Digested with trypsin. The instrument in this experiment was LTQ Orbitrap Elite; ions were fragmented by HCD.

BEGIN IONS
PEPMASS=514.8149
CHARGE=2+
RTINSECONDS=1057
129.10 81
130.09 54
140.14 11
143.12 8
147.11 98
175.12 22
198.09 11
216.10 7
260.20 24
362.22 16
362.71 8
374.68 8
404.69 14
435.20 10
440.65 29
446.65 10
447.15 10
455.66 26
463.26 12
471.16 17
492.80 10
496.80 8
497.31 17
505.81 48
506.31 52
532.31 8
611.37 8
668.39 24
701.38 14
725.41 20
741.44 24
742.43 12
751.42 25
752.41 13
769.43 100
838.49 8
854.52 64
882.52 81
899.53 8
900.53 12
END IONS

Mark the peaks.
129.10 (y1-H2O), 130.09 (y1-NH3), 147.11 (y1), 198.09 (internal-GGT-H2O), 216.10 (internal-GGT), 260.20 (y2), 505.81 (p-H2O^2+), 506.31 (p-NH3^2+), 532.31 (y6), 611.37 (b6), 668.39 (b7), 741.44 (a8), 751.42 (b8-H2O), 752.41 (b8-NH3), 769.43 (b8), 854.52 (a9), 882.52 (b9)

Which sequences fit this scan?
RLQVGGGTLK
Chance of being right: 0.99

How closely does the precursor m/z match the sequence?
Calc. m/z 514.8142, error +1.4 ppm.

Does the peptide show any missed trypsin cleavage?
The sequence shows 1: after R1.